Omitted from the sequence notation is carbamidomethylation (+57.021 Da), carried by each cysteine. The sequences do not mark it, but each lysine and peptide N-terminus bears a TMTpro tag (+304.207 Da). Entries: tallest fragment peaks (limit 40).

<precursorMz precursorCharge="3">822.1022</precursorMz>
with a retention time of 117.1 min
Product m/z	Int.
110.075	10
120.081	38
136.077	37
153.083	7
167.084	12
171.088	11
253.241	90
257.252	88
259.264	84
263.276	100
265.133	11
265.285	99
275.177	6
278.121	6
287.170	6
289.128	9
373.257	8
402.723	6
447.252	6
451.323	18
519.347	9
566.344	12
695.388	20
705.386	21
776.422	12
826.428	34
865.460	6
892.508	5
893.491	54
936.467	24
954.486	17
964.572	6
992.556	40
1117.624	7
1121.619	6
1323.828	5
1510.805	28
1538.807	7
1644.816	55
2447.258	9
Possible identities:
- TLSTDAVQYNLQMEDK	99%
Mods: only the fixed ones | Molecular formula: C94[13C]14H176N22[15N]4O36S | Calculated mass: 2463.2812 Da | Mass error: +1.4 ppm | Explained intensity: 26% | Backbone bonds with an ion: 8 of 15 | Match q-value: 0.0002 | Order not fixed by the main ion series: T1-L2, S3-A6, Q8-L11
Peak identities: {"136.08": "imm Y", "451.32": "y_1", "519.35": "b_2", "566.34": "y_2", "695.39": "y_3", "826.43": "y_4", "893.49": "b_6", "954.49": "y_5", "992.56": "b_7", "1510.81": "b_11"}

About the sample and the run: Species: Cricetulus griseus. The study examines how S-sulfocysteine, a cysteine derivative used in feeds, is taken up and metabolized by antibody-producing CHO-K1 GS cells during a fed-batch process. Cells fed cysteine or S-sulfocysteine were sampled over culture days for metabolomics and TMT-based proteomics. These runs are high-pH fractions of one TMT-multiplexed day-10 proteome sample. Conditions of this sample: run type: fraction series; strain: CHO-K1 GS; material: cells; extract: tryptic peptides, high pH reversed-phase fraction; fraction: fraction 2. Protease: trypsin. The spectra were recorded on timsTOF Pro.